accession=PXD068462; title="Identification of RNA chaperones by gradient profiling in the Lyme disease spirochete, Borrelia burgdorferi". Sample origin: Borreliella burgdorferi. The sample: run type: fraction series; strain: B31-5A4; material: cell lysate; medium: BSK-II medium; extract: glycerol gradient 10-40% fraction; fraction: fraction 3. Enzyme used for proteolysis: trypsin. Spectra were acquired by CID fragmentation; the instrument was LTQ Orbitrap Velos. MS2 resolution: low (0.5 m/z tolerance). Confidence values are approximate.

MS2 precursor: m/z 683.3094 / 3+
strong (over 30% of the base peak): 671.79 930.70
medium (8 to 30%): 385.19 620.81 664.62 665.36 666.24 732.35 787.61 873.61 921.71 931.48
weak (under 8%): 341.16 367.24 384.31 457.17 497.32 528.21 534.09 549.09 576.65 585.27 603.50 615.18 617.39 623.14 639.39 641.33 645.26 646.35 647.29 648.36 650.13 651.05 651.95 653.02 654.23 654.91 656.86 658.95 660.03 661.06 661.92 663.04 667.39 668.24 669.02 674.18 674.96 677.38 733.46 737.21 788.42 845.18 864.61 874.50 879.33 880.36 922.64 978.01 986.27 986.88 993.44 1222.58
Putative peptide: STNGDTHLGGDNFDDEIIK (very strong)
PTMs: none
Molecular formula: C85H130N24O35
Cleavages seen: 8 of 18
Source protein: Chaperone protein DnaK (dnaK, P0C922)
Position in protein: 215-233
Protein's organism: Borreliella burgdorferi
Precursor neutral mass: 2046.906 Da
Explained peaks:
617.39 → y5+
732.35 → y6+
879.33 → y7+
993.44 → y8+
1222.58 → y11+
787.61 → y14++
873.61 → y16++
930.70 → y17++
620.81 → y17+++
528.21 → b11++
585.27 → b12++
658.95 → b13++
921.71 → y17-H2O++
457.17 → b5-H2O+
733.46 → y6+ isotope
880.36 → y7+ isotope